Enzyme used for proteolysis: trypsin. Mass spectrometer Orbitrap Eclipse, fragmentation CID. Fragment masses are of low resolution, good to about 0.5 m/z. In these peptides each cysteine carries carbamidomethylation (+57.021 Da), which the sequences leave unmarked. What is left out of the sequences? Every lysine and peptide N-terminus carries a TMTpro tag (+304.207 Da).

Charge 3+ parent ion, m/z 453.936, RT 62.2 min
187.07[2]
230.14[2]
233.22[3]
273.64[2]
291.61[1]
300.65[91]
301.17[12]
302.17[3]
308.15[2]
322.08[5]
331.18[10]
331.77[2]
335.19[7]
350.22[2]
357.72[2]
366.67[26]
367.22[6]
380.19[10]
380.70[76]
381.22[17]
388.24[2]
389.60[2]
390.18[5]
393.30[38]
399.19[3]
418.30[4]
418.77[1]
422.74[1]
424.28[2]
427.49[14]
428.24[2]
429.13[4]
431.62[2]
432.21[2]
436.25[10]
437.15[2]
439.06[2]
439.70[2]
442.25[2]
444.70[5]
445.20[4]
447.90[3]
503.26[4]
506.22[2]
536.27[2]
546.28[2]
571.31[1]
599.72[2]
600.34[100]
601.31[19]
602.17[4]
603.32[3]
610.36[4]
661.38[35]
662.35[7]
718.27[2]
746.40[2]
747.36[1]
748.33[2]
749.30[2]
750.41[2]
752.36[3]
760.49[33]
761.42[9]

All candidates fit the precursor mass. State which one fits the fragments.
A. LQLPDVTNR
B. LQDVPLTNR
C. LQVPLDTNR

LQDVPLTNR, candidate B.

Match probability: 0.99
Matched peaks:
300.65	y5^2+
331.18	b3^2+
380.70	b4^2+
390.18	y3
418.30	b1
503.26	y4
600.34	y5
601.31	y5 13C
661.38	b3
662.35	b3 13C
760.49	b4
761.42	b4 13C